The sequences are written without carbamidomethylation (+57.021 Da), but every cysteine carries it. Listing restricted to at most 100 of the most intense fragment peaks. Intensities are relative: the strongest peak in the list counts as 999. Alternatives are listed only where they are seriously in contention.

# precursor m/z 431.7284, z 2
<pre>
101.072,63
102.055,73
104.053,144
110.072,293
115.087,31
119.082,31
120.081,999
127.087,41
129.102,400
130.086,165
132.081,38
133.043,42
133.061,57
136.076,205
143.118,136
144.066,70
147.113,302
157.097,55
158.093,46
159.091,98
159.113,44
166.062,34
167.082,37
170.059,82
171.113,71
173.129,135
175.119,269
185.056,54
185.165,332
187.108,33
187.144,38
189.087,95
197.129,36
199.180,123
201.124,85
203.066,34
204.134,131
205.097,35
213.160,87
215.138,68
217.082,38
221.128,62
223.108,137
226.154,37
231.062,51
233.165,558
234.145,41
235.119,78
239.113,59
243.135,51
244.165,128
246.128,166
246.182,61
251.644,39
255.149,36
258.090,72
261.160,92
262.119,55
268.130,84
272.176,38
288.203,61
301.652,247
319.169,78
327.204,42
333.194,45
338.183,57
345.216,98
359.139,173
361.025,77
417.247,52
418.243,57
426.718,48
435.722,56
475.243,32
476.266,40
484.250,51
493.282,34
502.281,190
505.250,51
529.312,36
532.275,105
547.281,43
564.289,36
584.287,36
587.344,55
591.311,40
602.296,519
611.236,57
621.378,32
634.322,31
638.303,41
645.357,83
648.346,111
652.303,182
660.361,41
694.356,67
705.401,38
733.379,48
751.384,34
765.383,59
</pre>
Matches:
1) FLPCTPK 0.95
Modifications: only the fixed ones
Elemental formula: C40H63N9O10S
Precursor error: +0.4 ppm
Matched intensity: 38%
Bonds covered: 4 of 6
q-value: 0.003
Precursor neutral mass: 861.442 Da
Cleavage: one end was not made by the enzyme
Ions assigned: {"imm(F)": 120.081, "y1-H2O": 129.102, "y1-NH3": 130.086, "imm(C(cam))": 133.043, "y1": 147.113, "y2-H2O": 226.154, "a2": 233.165, "y2": 244.165, "b2": 261.160, "y5++": 301.652, "y3-H2O": 327.204, "y3": 345.216, "int PCT": 359.139, "y5-H2O": 584.287, "y5": 602.296}

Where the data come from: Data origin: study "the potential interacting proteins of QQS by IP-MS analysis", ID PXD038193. Sample origin: Arabidopsis thaliana. The study looks for proteins that interact with QQS in Arabidopsis anthers at flower stages 12-15. Anthers from plants overexpressing tagged QQS (35S:QQS-Flag or 35S:QQS-GFP) and from wild type were immunoprecipitated with anti-FLAG or anti-GFP and analysed by MS. Wild type serves as the background control for each tag. Recorded for this sample: material: anthers; time: flower stage 12-15; genotype: wild type; extract: anti-FLAG immunoprecipitation. Proteolytic enzyme: trypsin. Precursors were fragmented using HCD; instrument: LTQ.